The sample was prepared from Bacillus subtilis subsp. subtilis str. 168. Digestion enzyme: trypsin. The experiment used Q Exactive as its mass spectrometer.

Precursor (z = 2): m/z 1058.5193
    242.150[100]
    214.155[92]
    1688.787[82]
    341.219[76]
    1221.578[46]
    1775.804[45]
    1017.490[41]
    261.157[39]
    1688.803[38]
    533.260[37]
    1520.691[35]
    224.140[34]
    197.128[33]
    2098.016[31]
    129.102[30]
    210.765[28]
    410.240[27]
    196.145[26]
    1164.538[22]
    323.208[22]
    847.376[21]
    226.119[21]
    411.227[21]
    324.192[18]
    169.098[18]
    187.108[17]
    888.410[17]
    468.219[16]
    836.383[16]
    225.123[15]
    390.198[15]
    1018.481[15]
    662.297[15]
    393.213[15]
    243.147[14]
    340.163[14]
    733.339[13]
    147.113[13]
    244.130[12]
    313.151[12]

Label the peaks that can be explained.
| m/z | ion |
|---|---|
| 147.113 | y1 |
| 261.157 | y2 |
| 390.198 | y3 |
| 533.260 | y4 |
| 662.297 | y5 |
| 733.339 | y6 |
| 847.376 | y7 |
| 1017.490 | y9 |
| 1164.538 | y10 |
| 1221.578 | y11 |
| 1520.691 | y14 |
| 1688.787 | y16 |
| 1775.804 | y17 |
| 888.410 | y17 2+ |
| 242.150 | b2 |
| 341.219 | b3 |
| 129.102 | y1-H2O |
| 243.147 | y2-H2O |
| 244.130 | y2-NH3 |
| 836.383 | y16-NH3 2+ |
| 224.140 | b2-H2O |
| 225.123 | b2-NH3 |
| 323.208 | b3-H2O |
| 324.192 | b3-NH3 |
| 410.240 | b4-H2O |
| 411.227 | b4-NH3 |
| 214.155 | a2 |
| 169.098 | internal-PA |
| 187.108 | internal-VS |
| 226.119 | internal-PAG |
| 313.151 | internal-SPAG |
| 340.163 | internal-PAGN |
| 468.219 | internal-PAGNQ |

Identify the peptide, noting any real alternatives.
QLVSPAGNQGFGLNAEE(me)ENK
Match probability: 85%

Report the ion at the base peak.
m/z 242.150 represents b2, namely the first 2 residues (QL), charge 1+.

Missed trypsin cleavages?
The peptide contains none.

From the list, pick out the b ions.
b2 and b3.

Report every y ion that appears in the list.
y1, y2, y3, y4, y5, y6, y7, y9, y10, y11, y14, y16 and y17.